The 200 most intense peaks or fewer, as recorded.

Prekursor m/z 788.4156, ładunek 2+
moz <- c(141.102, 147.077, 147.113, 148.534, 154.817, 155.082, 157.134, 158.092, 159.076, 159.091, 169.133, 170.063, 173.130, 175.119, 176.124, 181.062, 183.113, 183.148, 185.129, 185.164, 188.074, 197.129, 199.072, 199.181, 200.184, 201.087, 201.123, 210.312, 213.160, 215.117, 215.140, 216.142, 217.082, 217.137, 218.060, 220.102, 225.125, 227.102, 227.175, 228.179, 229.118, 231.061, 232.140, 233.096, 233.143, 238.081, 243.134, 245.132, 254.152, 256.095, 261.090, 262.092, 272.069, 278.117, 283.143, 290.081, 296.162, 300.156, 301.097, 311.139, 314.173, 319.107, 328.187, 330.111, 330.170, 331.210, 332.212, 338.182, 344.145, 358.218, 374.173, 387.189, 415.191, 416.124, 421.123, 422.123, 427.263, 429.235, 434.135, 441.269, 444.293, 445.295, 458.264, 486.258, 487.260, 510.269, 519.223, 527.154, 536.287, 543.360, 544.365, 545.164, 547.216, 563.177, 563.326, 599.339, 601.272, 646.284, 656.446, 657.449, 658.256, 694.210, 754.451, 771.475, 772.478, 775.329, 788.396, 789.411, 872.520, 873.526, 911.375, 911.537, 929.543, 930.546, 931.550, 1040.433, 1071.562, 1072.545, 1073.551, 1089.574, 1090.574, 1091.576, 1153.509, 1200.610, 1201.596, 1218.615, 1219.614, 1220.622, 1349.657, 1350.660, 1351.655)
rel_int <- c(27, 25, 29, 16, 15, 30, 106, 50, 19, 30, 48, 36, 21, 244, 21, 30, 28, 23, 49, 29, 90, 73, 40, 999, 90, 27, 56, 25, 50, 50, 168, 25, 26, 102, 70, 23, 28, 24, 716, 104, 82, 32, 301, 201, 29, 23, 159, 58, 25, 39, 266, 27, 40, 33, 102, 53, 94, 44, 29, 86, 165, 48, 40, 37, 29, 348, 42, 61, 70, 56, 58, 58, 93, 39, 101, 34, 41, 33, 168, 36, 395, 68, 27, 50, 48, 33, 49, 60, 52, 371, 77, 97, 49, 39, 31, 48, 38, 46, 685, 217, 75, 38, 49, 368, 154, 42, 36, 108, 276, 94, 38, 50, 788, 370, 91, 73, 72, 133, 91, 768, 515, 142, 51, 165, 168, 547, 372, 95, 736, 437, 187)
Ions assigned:
158.092 → y1-NH3
159.076 → int. GT
175.119 → y1
176.124 → y1 isotope
185.164 → int. IV-CO
199.072 → int. TD-H2O
199.181 → a2
200.184 → a2 isotope
201.123 → int. DI-CO
213.160 → int. IV
217.082 → int. TD
217.137 → int. IM-CO
218.060 → int. C(cam)G
227.175 → b2
228.179 → b2 isotope
229.118 → int. DI
232.140 → y2
233.096 → int. ME-CO
233.143 → y2 isotope
245.132 → int. IM
261.090 → int. ME
262.092 → int. ME isotope
272.069 → int. EC(cam)-H2O
290.081 → int. EC(cam)
301.097 → int. C(cam)GT-H2O
319.107 → int. C(cam)GT
328.187 → int. DIV
331.210 → y3
332.212 → y3 isotope
358.218 → b3
374.173 → int. IME
387.189 → int. GTDI
421.123 → int. MEC(cam)
422.123 → int. MEC(cam) isotope
427.263 → y4-NH3
429.235 → int. TDIV
434.135 → int. C(cam)GTD
441.269 → int. DIVI
444.293 → y4
445.295 → y4 isotope
536.287 → y10-H2O^2
543.360 → y5
544.365 → y5 isotope
656.446 → y6
657.449 → y6 isotope
754.451 → y7-NH3
771.475 → y7
772.478 → y7 isotope
872.520 → y8
873.526 → y8 isotope
911.537 → y9-H2O
929.543 → y9
930.546 → y9 isotope
931.550 → y9 2nd isotope
1071.562 → y10-H2O
1072.545 → y10-NH3
1073.551 → y10-NH3 isotope
1089.574 → y10
1090.574 → y10 isotope
1091.576 → y10 2nd isotope
1200.610 → y11-H2O
1201.596 → y11-NH3
1218.615 → y11
1219.614 → y11 isotope
1220.622 → y11 2nd isotope
1349.657 → y12
1350.660 → y12 isotope
1351.655 → y12 2nd isotope
Proposed sequence: LIMEC(cam)GTDIVIVGR
ID confidence: 0.99
Close rivals: none in contention
Molecular formula: C67H118N18O21S2 | Precursor error: +0.4 ppm | Bonds covered: 12 of 13 | Taxon: Madurella mycetomatis

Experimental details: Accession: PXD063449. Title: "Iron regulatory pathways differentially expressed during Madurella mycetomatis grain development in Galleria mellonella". Species sampled: Madurella mycetomatis. Conditions of this sample: strain: MM55; material: mycelia; treatment: iron limitation; time: 7 days; medium: iron-deplete yeast nitrogen base with glucose and glutamine, pH 6.5; extract: SDS lysate, FASP tryptic digest. Proteins were subjected to digestion with trypsin. Setup: Q Exactive, HCD.